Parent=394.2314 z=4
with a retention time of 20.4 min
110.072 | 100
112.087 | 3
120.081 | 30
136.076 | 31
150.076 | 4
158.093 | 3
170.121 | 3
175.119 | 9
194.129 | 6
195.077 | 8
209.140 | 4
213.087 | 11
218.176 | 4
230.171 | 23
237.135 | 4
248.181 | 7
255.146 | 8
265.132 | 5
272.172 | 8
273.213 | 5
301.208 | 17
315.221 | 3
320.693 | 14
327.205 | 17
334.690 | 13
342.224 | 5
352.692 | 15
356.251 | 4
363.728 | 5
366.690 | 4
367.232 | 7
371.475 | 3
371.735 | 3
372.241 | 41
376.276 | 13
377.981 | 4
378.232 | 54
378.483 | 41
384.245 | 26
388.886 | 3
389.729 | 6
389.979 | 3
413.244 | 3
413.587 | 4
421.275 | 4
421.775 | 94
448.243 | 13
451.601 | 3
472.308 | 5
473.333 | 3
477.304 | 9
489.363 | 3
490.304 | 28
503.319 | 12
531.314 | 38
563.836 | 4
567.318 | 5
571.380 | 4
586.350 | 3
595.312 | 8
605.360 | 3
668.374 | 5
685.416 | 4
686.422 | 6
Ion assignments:
ion	m/z
y1 +R	175.119
y2 +P	272.172
y3^2+ +K[+229.1629]	315.221
y4^2+ +N	372.241
y5^2+ +V	421.775
y6^2+ +H	490.304
y6^3+	327.205
y7^2+ +F	563.836
b1 +[+229.1629]-A	301.208
b2 +M[+15.9949]	448.243
b3 +F	595.312
b4^2+ +H	366.690
y1-17	158.093
y2-17	255.146
y4-17^2+	363.728
b2-64	384.245
b3-64	531.314
b4-64	668.374
a1	273.213
a3	567.318
parent-64^4+	378.232
parent-18^4+	389.729
parent-17^4+	389.979
int. HV-28	209.140
int. HV	237.135
int. NK[+229.1629]	472.308
int. VNK[+229.1629]	571.380
H immonium	110.072
R-17 immonium	112.087
F immonium	120.081
intact tag	230.171
parent-64^4+ iso1	378.483
Plausible peptides: {"[+229.1629]-AM[+15.9949]FHVNK[+229.1629]PR": 0.99}
Mods: a TMT 6/10/11-plex tag on the N-terminus, oxidation on M2 and a TMT 6/10/11-plex tag on K7 | Chemical formula: C65[13C]8H118N18[15N]2O16S | Precursor error: +0.0 ppm | Intensity explained: 74% | Cleavages seen: 8 of 8 | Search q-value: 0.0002 | From protein: Fetuin-B (Fetub, Q9QX79) | Organism: Rattus norvegicus | Neutral mass: 1572.896 Da | Stretches of unproven order: none

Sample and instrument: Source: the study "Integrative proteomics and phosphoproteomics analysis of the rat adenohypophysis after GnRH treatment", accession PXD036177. The biological material was derived from Rattus norvegicus. Adenohypophysis lysed in 8 M urea, reduced, alkylated, trypsin digested, TMT labelled, high-pH reverse-phase fractionated, IMAC phosphopeptide enrichment; EASY-nLC 1200 nanoLC coupled to Q Exactive HF-X, DDA, MaxQuant. Sample details: material: adenohypophysis; multiplexed conditions: negative control and GnRH (gonadorelin) treated. The protease used was trypsin. Fragmentation method: HCD.